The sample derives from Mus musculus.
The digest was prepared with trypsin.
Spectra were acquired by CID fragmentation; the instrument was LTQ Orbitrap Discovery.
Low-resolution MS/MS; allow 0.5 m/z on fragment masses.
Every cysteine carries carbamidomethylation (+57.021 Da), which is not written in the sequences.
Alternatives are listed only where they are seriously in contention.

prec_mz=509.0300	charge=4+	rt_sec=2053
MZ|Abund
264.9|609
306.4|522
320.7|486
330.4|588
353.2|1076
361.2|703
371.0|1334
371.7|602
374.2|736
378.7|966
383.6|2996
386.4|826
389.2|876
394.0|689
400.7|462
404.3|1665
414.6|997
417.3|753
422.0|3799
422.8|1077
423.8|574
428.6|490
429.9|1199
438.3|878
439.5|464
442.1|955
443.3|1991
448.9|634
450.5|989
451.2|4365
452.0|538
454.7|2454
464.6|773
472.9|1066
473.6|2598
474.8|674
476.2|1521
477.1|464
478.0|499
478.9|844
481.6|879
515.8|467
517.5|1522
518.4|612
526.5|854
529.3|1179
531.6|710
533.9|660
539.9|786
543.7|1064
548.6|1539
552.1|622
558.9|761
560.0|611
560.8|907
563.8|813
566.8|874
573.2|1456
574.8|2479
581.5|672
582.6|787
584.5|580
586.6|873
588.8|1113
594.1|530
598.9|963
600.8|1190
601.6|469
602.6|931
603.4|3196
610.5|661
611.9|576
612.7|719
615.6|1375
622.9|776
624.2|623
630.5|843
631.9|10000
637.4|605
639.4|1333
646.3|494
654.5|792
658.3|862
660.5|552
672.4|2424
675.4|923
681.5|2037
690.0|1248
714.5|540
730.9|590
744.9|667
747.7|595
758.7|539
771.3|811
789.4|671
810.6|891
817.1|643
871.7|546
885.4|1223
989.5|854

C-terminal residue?
The residue is lysine (K).

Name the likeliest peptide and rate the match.
AKIIFVVGGPGSGKGTQCEK
Reliability: 0.99

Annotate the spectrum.
| m/z | ion |
|---|---|
| 526.5 | y10^2 |
| 574.8 | y11^2 |
| 603.4 | y12^2 |
| 631.9 | y13^2 |
| 681.5 | y14^2 |
| 730.9 | y15^2 |
| 573.2 | b5 |
| 672.4 | b6 |
| 771.3 | b7 |
| 386.4 | b7^2 |
| 414.6 | b8^2 |
| 885.4 | b9 |
| 443.3 | b9^2 |
| 563.8 | b12^2 |

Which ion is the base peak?
You are looking at y13^2 at m/z 631.9, which corresponds to the last 13 residues (GGPGSGKGTQCEK), charge 2+.